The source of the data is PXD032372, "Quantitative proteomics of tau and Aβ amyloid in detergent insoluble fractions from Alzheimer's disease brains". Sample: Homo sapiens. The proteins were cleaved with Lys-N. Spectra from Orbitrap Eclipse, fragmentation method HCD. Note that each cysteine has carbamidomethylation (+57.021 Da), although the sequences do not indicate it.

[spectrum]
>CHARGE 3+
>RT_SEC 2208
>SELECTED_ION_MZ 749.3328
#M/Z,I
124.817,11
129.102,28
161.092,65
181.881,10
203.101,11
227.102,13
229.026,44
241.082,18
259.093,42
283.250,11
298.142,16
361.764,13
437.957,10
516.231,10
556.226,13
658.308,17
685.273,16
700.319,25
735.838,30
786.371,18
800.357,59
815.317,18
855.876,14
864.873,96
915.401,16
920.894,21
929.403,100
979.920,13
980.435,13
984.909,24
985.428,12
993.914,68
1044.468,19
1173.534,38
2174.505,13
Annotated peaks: {"y2": 161.092, "b6": 658.308, "b10": 1173.534, "b12(2+)": 700.319, "b13(2+)": 735.838, "b14(2+)": 800.357, "b15(2+)": 864.873, "b16(2+)": 929.403, "b17(2+)": 993.914, "b15-H2O(2+)": 855.876, "b16-NH3(2+)": 920.894, "b17-H2O(2+)": 984.909, "internal EP": 227.102, "internal EE-H2O": 241.082, "internal EE": 259.093, "internal PEA": 298.142, "internal EEKE": 516.231, "internal PEAEE": 556.226, "internal PEAEEE": 685.273}
Assignment: KEAAEEKEEEPEAEEEEVAA, 0.99
PTMs: none
Formula: C92H144N22O43
Cleavages seen: 9 of 19
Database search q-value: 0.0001
Order not fixed by the main ion series: K1-E6, K7-E10, P11-E12